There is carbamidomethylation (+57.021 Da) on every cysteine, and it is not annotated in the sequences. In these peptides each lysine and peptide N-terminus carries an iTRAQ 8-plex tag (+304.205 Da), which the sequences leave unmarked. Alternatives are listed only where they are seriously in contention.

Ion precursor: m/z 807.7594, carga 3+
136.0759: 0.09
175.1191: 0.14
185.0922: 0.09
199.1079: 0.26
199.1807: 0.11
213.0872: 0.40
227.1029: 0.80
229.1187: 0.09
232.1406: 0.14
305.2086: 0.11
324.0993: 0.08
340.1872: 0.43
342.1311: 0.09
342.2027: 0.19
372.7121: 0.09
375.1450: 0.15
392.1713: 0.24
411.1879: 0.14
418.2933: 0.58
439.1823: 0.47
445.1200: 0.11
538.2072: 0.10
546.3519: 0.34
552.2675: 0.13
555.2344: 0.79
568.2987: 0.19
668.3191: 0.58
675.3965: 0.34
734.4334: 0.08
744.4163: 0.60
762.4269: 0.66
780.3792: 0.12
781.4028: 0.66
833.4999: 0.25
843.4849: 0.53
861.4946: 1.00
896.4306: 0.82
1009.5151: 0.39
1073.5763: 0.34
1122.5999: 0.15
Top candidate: LQESVPDPELIDLIYCGR - secure
PTMs: only the fixed ones
Calculated mass: 2420.2564 Da
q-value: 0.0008
Protein: Ubiquitin-like 7 (Ubl7, A0A8I5ZWS3)
Assigned peaks:
136.0759  immonium Y
175.1191  y1
185.0922  int PD-CO
199.1079  int PE-CO
213.0872  int PD
227.1029  int PE
229.1187  int ID
232.1406  y2
305.2086  whole tag
324.0993  int YC
340.1872  int PEL
342.1311  int DPE
342.2027  int LID
375.1450  y3-NH3
392.1713  y3
418.2933  b1
439.1823  int PDPE
538.2072  y4-NH3
546.3519  b2
552.2675  int PDPEL
555.2344  y4
568.2987  int PELID
668.3191  y5
675.3965  b3
734.4334  a4
744.4163  b4-H2O
762.4269  b4
781.4028  y6
833.4999  a5
843.4849  b5-H2O
861.4946  b5
896.4306  y7
1009.5151  y8
1073.5763  b7
1122.5999  y9

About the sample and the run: The sample was taken from Rattus rattus. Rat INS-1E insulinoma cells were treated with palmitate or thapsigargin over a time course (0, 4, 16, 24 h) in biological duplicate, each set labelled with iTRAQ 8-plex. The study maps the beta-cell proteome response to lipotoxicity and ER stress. Conditions of this sample: material: INS-1E insulinoma cells; strain: INS-1E. Peptides were produced with trypsin as the protease. Instrument: LTQ Orbitrap Velos, HCD.